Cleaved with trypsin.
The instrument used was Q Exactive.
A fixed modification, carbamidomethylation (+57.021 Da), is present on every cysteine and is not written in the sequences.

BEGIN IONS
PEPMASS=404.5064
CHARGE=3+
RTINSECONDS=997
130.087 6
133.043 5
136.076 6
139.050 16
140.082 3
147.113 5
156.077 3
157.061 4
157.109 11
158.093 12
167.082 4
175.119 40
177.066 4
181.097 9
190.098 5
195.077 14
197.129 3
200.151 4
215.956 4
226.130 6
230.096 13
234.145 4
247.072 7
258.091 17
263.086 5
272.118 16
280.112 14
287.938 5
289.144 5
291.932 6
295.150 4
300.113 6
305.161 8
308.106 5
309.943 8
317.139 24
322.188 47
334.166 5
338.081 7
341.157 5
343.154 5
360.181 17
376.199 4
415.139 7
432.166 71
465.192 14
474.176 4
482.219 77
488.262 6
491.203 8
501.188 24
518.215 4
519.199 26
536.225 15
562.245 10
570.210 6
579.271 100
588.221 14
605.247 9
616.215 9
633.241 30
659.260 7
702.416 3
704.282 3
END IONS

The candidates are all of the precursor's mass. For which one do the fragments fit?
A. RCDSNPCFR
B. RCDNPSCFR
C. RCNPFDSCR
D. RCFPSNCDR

RCDSNPCFR, candidate A.

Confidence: confident, 99%
Peak annotations: 133.043 -> Imm-C(cam); 157.109 -> y1-H2O; 158.093 -> y1-NH3; 175.119 -> y1; 230.096 -> int PC-CO; 258.091 -> int PC; 280.112 -> int CF-CO; 289.144 -> a2; 300.113 -> b2-NH3; 305.161 -> y2-NH3; 308.106 -> int CF; 317.139 -> b2; 322.188 -> y2; 415.139 -> b3-NH3; 432.166 -> b3; 465.192 -> y3-NH3; 482.219 -> y3; 491.203 -> a4; 501.188 -> b4-H2O; 519.199 -> b4; 562.245 -> y4-NH3; 579.271 -> y4; 605.247 -> a5; 616.215 -> b5-NH3; 633.241 -> b5